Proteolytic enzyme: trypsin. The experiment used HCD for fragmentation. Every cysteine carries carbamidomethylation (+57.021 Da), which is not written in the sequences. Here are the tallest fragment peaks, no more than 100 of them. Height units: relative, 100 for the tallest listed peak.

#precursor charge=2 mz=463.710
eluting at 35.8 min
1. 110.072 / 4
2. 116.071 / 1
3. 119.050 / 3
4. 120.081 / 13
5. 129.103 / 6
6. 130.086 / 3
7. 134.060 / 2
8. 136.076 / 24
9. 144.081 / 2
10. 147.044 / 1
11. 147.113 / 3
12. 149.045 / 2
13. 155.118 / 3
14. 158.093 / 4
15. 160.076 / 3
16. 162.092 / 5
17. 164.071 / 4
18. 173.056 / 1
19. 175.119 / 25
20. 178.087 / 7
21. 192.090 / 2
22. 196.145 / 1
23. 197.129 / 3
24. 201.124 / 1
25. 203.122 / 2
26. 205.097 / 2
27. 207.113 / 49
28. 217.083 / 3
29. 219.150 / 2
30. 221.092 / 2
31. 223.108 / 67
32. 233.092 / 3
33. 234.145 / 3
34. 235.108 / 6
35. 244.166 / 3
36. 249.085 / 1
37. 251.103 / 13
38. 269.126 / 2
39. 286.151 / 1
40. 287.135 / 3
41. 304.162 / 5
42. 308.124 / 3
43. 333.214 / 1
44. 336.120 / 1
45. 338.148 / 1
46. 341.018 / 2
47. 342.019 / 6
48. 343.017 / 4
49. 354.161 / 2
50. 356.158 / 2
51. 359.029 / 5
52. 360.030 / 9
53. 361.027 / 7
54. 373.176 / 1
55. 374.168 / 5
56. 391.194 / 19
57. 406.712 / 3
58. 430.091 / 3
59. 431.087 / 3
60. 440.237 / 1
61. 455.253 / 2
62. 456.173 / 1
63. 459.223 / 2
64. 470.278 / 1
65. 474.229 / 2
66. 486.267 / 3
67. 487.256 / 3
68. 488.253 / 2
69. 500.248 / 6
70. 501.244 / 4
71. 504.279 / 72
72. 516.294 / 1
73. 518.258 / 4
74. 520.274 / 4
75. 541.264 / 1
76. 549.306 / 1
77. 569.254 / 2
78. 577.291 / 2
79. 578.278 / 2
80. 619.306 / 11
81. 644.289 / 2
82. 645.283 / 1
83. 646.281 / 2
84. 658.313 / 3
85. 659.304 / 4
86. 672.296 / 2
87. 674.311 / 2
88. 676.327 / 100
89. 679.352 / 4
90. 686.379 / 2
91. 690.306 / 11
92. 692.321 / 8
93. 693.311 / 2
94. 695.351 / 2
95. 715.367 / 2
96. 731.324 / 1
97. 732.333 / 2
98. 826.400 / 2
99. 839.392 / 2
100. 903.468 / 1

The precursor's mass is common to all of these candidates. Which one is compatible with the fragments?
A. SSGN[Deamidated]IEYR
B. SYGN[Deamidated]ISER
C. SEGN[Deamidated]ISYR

Answer B: SYGN[Deamidated]ISER.

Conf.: probable, 90%
Peak assignments:
y1 +R 175.12
y2 +E 304.16
y3 +S 391.19
y4 +I 504.28
y5 +N[Deamidated] 619.31
y6 +G 676.33
y7 +Y 839.39
b2 +SY 251.10
b3 +G 308.12
y1-NH3 158.09
y2-H2O 286.15
y2-NH3 287.14
y3-NH3 374.17
y4-H2O 486.27
y4-NH3 487.26
y6-H2O 658.31
y6-NH3 659.30
b2-H2O 233.09
a2 223.11
int(GN[Deamidated]) 173.06
int(IS) 201.12
int(SE) 217.08
int(YG) 221.09
int(YGN[Deamidated]) 336.12
immonium Y 136.08